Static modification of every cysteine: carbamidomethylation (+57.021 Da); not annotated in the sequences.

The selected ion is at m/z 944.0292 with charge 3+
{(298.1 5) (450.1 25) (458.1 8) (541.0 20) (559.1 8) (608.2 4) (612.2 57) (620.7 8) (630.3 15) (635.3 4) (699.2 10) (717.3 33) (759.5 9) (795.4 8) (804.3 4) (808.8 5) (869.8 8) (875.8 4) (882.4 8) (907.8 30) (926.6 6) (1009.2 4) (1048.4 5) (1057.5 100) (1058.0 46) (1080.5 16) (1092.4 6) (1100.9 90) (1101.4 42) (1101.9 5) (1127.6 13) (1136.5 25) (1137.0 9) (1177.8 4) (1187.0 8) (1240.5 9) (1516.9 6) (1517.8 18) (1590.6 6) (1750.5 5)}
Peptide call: [Gln->pyro-Glu]-QGECTASPDYMHTECPTSCGLCSAK, probability 99%
Modifications: cyclisation to pyroglutamate on the N-terminus
Precursor mass error: -5.3 ppm
Bonds covered: 11 of 24
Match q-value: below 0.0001
Protein match: ShKT domain-containing protein (AB1Y20_010548, A0AB34IRD8)
Measured neutral mass: 2829.066 Da
Residues the ladder does not order: Q1-E3, P8-Y10, H12-E14, P16-T17, S18-C19, G20-K25
Explained peaks:
{(298.1 5) [b3] (450.1 25) [?] (458.1 8) [b4] (541.0 20) [y10++ or b5-H2O] (559.1 8) [b5] (608.2 4) [?] (612.2 57) [b6-H2O] (620.7 8) [y11++] (630.3 15) [b6] (635.3 4) [y6] (699.2 10) [b7-H2O] (717.3 33) [b7] (759.5 9) [?] (795.4 8) [?] (804.3 4) [y14++] (808.8 5) [?] (869.8 8) [y15++] (875.8 4) [b15++] (882.4 8) [y8] (907.8 30) [?] (926.6 6) [?] (1009.2 4) [?] (1048.4 5) [y18-H2O++] (1057.5 100) [y18++] (1058.0 46) [?] (1080.5 16) [y10] (1092.4 6) [b10] (1100.9 90) [y19++] (1101.4 42) [?] (1101.9 5) [?] (1127.6 13) [y20-H2O++] (1136.5 25) [y20++] (1137.0 9) [?] (1177.8 4) [?] (1187.0 8) [y21++] (1240.5 9) [y11] (1516.9 6) [?] (1517.8 18) [?] (1590.6 6) [b14] (1750.5 5) [b15]}

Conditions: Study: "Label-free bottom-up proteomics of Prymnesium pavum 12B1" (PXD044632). The sample was sourced from Prymnesium parvum. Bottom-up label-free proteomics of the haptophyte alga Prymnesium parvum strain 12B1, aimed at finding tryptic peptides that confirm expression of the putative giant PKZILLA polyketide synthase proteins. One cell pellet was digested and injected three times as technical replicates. Recorded for this sample: strain: 12B1; material: lyophilized cell pellet; extract: tryptic peptides (urea/SDS lysate). Cleaved with trypsin. Acquisition details: instrument Orbitrap Fusion, fragmentation CID. Fragment m/z values are accurate only to about 0.5.